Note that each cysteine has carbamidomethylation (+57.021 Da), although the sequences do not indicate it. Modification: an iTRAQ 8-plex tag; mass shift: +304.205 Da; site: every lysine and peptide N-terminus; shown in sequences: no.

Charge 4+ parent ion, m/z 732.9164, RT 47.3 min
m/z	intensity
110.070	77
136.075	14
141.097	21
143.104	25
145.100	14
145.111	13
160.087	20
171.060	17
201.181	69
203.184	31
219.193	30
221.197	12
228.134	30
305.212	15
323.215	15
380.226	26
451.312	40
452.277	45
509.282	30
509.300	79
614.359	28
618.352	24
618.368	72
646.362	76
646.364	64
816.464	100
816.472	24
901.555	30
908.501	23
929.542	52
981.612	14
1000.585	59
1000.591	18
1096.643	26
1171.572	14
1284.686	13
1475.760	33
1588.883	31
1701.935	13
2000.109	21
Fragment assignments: 816.46 [b5], 509.30 [b2], 110.07 [immonium H], 646.36 [b3], 618.37 [a3], 929.54 [b6], 452.28 [b1], 451.31 [y1], 1475.76 [y9], 1588.88 [y10], 901.56 [a6], 228.13 [int IN], 614.36 [b9++], 1096.64 [y6], 380.23 [b4++], 908.50 [y12++], 2000.11 [y14], 1000.59 [b7], 305.21 [cleaved tag], 136.08 [immonium Y], 981.61 [y5], 1701.94 [y11]
Suggested sequence: FGHLGLAINLITYDDRFNLK
Confidence in the match: confident, 99%
Monoisotopic mass: 2927.6483 Da; Mass error: -4.0 ppm; Explained intensity: 64%; Bonds covered: 14 of 19; Protein match: Probable ATP-dependent RNA helicase DDX6 (Ddx6, P54823); Residues: 428-447; Species: Mus musculus

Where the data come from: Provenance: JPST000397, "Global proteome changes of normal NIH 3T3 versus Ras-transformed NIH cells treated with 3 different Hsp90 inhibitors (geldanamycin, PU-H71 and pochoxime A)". Organism(s): Mus musculus. Protease for the digest: trypsin. Mass spectrometer used: TripleTOF 5600.